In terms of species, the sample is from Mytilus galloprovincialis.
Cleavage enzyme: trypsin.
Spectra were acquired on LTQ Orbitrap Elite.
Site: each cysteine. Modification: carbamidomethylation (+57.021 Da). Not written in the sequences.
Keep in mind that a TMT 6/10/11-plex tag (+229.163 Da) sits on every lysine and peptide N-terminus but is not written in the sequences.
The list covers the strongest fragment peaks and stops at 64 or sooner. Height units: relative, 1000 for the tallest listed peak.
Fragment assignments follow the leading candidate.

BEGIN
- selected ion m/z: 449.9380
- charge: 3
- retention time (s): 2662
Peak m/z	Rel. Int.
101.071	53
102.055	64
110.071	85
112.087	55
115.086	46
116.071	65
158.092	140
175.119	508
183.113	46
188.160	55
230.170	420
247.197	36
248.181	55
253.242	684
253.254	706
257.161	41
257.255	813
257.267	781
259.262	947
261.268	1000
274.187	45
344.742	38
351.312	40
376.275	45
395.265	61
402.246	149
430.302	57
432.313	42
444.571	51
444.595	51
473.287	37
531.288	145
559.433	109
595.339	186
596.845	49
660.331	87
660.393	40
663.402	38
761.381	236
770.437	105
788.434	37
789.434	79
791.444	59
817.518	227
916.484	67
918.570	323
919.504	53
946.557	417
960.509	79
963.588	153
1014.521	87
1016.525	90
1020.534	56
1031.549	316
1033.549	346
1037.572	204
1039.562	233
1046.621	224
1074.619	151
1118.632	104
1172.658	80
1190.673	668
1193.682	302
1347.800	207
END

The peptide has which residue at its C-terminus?
Arginine, written R.

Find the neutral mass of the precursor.
Neutral mass: 1346.792 Da; formula: (m/z − 1.00728) × 3.

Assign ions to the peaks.
101.071 [imm. Q] | 102.055 [imm. E] | 112.087 [imm. R-NH3] | 158.092 [y1-NH3] | 175.119 [y1] | 230.170 [cleaved tag] | 257.161 [y2-NH3] | 274.187 [y2] | 344.742 [b2++] | 402.246 [y3] | 531.288 [y4] | 559.433 [a1] | 660.331 [y5] | 761.381 [y6] | 817.518 [b3] | 918.570 [a4] | 946.557 [b4] | 1046.621 [a5] | 1074.619 [b5] | 1347.800 [precursor]

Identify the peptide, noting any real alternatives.
  KTEEQVR	0.99

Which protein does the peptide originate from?
protein-tyrosine-phosphatase (MGAL_10B000197, A0A8B6BWG4), residues 273 to 279.